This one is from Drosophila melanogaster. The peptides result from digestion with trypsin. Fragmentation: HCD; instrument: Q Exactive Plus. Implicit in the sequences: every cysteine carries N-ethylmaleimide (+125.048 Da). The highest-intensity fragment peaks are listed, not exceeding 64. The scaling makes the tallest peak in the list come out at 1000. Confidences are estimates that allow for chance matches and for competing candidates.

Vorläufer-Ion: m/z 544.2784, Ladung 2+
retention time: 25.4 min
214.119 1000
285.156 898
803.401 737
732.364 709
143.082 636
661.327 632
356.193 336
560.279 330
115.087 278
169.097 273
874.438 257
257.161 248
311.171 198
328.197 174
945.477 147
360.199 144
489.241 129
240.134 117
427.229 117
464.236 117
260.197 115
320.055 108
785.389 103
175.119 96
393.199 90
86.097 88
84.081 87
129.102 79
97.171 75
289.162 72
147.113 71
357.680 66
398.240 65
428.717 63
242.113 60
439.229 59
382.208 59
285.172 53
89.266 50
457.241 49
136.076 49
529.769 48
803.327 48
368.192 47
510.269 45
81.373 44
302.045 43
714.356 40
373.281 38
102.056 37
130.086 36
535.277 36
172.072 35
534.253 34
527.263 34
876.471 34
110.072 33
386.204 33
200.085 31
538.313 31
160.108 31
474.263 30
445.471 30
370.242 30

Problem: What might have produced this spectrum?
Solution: AAAAAATAEANR, 99%

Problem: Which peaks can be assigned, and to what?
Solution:
b3	214.119
b4	285.156
y8	803.401
y7	732.364
b2	143.082
y6	661.327
b5	356.193
y5	560.279
a2	115.087
y9	874.438
a4	257.161
a5	328.197
y10	945.477
y3	360.199
y4	489.241
b6	427.229
y10-H2O²⁺	464.236
y8-H2O	785.389
y1	175.119
y8-H2O²⁺	393.199
y2	289.162
y7-H2O²⁺	357.680
y9-H2O²⁺	428.717
b7-H2O	510.269
y7-H2O	714.356
E immonium	102.056
prec-H2O²⁺	535.277